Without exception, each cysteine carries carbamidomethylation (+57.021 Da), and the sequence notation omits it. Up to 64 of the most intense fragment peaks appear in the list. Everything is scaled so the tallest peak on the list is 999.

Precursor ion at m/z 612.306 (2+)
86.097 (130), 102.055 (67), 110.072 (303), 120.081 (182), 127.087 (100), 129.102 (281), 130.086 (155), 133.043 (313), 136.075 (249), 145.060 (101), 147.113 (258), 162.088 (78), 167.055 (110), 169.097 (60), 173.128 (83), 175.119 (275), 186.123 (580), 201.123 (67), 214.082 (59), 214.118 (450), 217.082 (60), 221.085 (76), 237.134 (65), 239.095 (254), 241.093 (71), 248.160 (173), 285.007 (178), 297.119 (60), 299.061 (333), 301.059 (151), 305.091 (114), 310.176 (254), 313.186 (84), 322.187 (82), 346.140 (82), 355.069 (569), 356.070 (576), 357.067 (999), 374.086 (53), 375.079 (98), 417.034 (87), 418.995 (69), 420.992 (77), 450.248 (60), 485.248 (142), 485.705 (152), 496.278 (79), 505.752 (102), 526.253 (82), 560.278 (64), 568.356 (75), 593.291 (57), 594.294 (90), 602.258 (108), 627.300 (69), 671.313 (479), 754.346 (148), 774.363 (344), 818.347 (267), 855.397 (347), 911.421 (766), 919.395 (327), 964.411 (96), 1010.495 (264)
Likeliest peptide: NVVHFTSEYK
ID confidence: confident
Also possible: nothing close
Molecular formula: C56H82N14O17 | Share of listed intensity explained: 37% | Bond coverage: 7 of 9 | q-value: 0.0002 | Source protein: UDP-N-acetyl-2-amino-2-deoxy-D-glucuronate oxidase (wbpB, G3XD23) | Protein's organism: Pseudomonas aeruginosa | Neutral mass: 1222.597 Da | Stretches of unproven order: N1-V2, S7-E8
What each peak is:
| m/z | ion |
|---|---|
| 102.055 | imm. E |
| 110.072 | imm. H |
| 120.081 | imm. F |
| 129.102 | y1-H2O |
| 130.086 | y1-NH3 |
| 136.075 | imm. Y |
| 147.113 | y1 |
| 186.123 | a2 |
| 214.118 | b2 |
| 310.176 | y2 |
| 313.186 | b3 |
| 450.248 | b4 |
| 485.248 | int. VHFT |
| 505.752 | y8++ |
| 526.253 | y4 |
| 627.300 | y5 |
| 774.363 | y6 |
| 911.421 | y7 |
| 1010.495 | y8 |

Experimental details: The sample was taken from Pseudomonas aeruginosa BWHPSA046. Recorded for this sample: strain: PAO1; material: total cell lysate; extract: streptavidin enrichment of desthiobiotin-clicked proteins. The proteins had been digested by trypsin. Instrument of acquisition: Q Exactive Plus. Processing: isotope clusters collapsed and converted to charge 1; other peaks left as measured.